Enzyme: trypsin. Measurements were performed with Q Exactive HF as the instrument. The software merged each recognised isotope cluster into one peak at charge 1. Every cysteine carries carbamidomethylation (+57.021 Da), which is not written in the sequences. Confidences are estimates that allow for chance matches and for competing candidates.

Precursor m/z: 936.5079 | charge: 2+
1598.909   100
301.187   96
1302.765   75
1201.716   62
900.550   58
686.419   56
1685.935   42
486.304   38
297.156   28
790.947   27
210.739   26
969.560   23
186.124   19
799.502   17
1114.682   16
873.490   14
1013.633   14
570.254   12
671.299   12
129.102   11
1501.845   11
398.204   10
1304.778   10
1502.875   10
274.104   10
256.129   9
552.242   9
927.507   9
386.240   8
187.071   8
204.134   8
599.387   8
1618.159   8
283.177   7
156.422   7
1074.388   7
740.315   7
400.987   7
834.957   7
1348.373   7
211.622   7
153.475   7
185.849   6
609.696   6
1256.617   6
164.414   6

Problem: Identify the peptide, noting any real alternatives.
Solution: {"GESPAQTSTITISIGKPGK": "almost certain"}

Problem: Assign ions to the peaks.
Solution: y16 at 1598.909, y3 at 301.187, y13 at 1302.765, y12 at 1201.716, y9 at 900.550, y7 at 686.419, y17 at 1685.935, y5 at 486.304, PAQ internal at 297.156, y16-H2O++ at 790.947, y2-H2O at 186.124, y8 at 799.502, y11 at 1114.682, y10 at 1013.633, b6 at 570.254, b7 at 671.299, y1-H2O at 129.102, y15 at 1501.845, PAQT internal at 398.204, b3 at 274.104, SPA internal at 256.129, b6-H2O at 552.242, p-H2O++ at 927.507, SIGK internal at 386.240, b2 at 187.071, y2 at 204.134, y6 at 599.387, y3-H2O at 283.177, b8-H2O at 740.315

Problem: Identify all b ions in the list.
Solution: b2, b3, b6 and b7.

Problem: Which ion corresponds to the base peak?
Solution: The peak at m/z 1598.909 is assigned to y16, which represents the last 16 residues (PAQTSTITISIGKPGK), charge 1+.

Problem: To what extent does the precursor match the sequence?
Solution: The calculated m/z comes out at 936.5073, for an error of +0.7 ppm.